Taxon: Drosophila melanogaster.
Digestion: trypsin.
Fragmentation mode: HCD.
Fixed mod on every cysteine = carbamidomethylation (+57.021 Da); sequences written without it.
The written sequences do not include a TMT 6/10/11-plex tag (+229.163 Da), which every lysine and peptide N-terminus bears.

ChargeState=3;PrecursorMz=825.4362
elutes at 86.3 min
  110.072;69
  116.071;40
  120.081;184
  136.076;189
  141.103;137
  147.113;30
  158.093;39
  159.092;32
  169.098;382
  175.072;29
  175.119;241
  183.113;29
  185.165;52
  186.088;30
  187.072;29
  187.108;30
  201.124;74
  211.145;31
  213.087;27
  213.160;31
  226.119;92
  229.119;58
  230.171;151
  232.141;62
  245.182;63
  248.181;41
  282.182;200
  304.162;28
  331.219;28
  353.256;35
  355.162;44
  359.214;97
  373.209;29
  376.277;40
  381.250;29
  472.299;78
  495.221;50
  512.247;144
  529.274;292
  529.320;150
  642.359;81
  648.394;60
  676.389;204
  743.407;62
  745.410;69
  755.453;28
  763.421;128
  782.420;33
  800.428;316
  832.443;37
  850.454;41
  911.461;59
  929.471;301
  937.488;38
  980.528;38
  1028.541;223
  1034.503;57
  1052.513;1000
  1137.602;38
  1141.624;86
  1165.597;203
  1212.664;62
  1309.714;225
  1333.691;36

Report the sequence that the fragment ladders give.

Charge 3+ and m/z 825.4362 put the neutral mass of the precursor at 2473.287 Da.

y series, read from the C-terminus, beginning at water plus a proton (19.018):
y1 175.119: +156.101 = R
y2 304.162: +129.043 = E
y4 529.274: +225.112 = a mass that would fit P + Q
y5 642.359: +113.085 = L/I
y6 743.407: +101.048 = T
y7 800.428: +57.021 = G
y8 929.471: +129.043 = E
y9 1028.541: +99.070 = V
y10 1141.624: +113.083 = L/I
y11 1212.664: +71.040 = A
y12 1309.714: +97.050 = P
Spacing between the final y ion and MH+: 1164.58 = residues not identified by this step

The b ladder begins at 1.007 (a proton) and is read from the N-terminus:
b1 359.214: +358.207 = E with the terminal +229.16
b2 472.299: +113.085 = L/I
b3 529.320: +57.021 = G
b4 676.389: +147.069 = F
b5 763.421: +87.032 = S
b6 850.454: +87.033 = S
b7 937.488: +87.034 = S
b8 1052.513: +115.025 = D
b9 1165.597: +113.084 = L/I
b11 1333.691: +168.094 = a mass that would fit A + P

Together the steps give ELGFSSSDLPALVEGTL[225.112]ER, with each open stretch written as its mass. L is written for L/I.

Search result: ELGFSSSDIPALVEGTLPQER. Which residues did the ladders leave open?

225.112: PQ, 225.111 by calculation
The peptide's calculated mass is 2473.290 Da.

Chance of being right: 0.99
Fragment annotation: y1 = 175.119, y2 = 304.162, y4 = 529.274, y5 = 642.359, y6 = 743.407, y7 = 800.428, y8 = 929.471, y9 = 1028.541, y10 = 1141.624, y11 = 1212.664, y12 = 1309.714, b1 = 359.214, b2 = 472.299, b3 = 529.320, b4 = 676.389, b5 = 763.421, b6 = 850.454, b7 = 937.488, b8 = 1052.513, b9 = 1165.597, b11 = 1333.691, y1-NH3 = 158.093, y4-NH3 = 512.247, y7-H2O = 782.420, y8-H2O = 911.461, b5-H2O = 745.410, b6-H2O = 832.443, b8-H2O = 1034.503, a1 = 331.219, a4 = 648.394, a9 = 1137.602, internal PA-CO = 141.103, internal PA = 169.098, internal SS = 175.072, internal LV-CO = 185.165, internal EG = 187.072, internal DI-CO = 201.124, internal IP = 211.145, internal LV = 213.160, internal PQ = 226.119, internal DI = 229.119, internal IPA = 282.182, internal PQE = 355.162, internal PALV = 381.250, immonium F = 120.081, whole tag = 230.171